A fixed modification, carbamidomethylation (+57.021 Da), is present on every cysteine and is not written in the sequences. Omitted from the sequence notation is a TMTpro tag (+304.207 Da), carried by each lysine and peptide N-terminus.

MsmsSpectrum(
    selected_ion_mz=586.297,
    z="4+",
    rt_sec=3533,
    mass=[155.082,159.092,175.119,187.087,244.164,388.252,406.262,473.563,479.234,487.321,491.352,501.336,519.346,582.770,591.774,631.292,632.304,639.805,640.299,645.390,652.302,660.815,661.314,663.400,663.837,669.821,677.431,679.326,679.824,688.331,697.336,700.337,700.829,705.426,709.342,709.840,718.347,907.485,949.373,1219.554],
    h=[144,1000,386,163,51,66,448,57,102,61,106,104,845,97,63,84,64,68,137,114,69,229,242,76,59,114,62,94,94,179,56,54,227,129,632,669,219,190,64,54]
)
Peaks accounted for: y1 175.119 | y3 487.321 | y3^2 244.164 | y8^2 591.774 | y10^2 669.821 | y11^2 718.347 | y11^3 479.234 | b1 406.262 | b2 519.346 | b3 705.426 | b5 907.485 | y8-18^2 582.770 | y9-18^2 632.304 | y10-18^2 660.815 | y11-18^2 709.342 | y11-17^2 709.840 | b2-18 501.336 | a2 491.352 | a3 677.431 | internal PG 155.082 | imm W 159.092 | y10-18^2 iso1 661.314
Likeliest peptide: TLWSDPGVQECYDRRR
Est. probability: 99%
Alternative assignments: none
Modified residues: only the fixed ones | Elemental formula: C94[13C]7H157N29[15N]2O31S | Intensity explained: 78% | Cleavages seen: 8 of 15 | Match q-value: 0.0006 | Source protein: Guanine nucleotide-binding protein subunit alpha-11 (Gna11, P21278)

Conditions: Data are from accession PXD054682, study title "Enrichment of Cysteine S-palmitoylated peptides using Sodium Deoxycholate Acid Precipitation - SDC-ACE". Species listed for the study: Acyrthosiphon pisum and Mus musculus. Conditions of this sample: material: tissue membrane protein fraction (pooled TMT mix of six tissues); tmt channels: kidney, heart, brain, liver, brown adipose tissue, white adipose tissue (2 replicates each), tissue mixture; extract: SDC-ACE enriched de-palmitoylated peptides; method: TMTpro labelling, high pH RP fractionation, Orbitrap Exploris 480, HCD; fraction: high pH fraction 04. Peptides were generated by digestion with trypsin. Fragmentation used: HCD.